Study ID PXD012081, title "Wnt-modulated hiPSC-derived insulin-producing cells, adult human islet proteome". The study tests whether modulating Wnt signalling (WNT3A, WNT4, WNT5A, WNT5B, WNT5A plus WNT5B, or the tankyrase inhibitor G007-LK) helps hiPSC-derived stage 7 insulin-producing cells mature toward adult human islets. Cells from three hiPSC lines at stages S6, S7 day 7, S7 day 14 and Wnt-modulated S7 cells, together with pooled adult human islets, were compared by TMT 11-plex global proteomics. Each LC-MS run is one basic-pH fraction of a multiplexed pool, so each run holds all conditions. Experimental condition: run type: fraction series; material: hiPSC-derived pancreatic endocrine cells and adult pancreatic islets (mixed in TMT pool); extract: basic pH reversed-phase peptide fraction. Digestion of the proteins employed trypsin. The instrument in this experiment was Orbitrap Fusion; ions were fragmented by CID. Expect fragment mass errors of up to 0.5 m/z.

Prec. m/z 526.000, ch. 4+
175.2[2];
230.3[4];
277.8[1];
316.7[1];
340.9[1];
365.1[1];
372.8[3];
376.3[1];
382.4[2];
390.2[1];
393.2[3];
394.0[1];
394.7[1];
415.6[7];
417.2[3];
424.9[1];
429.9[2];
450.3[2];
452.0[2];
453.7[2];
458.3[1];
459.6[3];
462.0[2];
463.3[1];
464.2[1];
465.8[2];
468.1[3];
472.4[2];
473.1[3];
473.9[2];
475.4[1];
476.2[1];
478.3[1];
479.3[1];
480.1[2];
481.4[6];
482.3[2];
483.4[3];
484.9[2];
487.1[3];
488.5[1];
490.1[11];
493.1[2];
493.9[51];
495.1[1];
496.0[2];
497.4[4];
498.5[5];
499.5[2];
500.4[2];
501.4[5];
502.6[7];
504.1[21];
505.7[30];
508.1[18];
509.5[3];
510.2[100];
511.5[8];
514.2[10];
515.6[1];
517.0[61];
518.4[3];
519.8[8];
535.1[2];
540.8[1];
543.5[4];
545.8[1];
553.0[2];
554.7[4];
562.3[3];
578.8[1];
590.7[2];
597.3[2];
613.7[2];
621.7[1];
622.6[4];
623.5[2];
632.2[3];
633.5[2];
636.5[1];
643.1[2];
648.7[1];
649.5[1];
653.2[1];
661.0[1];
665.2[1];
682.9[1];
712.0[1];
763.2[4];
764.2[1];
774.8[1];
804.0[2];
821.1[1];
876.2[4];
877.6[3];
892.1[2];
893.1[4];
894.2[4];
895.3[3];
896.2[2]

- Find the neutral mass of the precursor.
  A neutral mass of 2099.971 Da follows from (m/z − 1.00728) × 4.

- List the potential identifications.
  - [TMT6plex]-HTEM[Oxidation]IHNYM[Oxidation]EHLER (95%)

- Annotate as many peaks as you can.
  {"175.2": "y1", "417.2": "y3", "497.4": "y7^2", "517.0": "b10^3", "597.3": "b3"}

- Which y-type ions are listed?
  y1, y3 and y7.

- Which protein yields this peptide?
  C-Jun-amino-terminal kinase-interacting protein 4 (SPAG9, O60271), residues 163 to 176.

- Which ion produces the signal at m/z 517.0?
  m/z 517.0 corresponds to b10^3, i.e. the first 10 residues (HTEMIHNYME), charge 3+.

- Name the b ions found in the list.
  b3 and b10.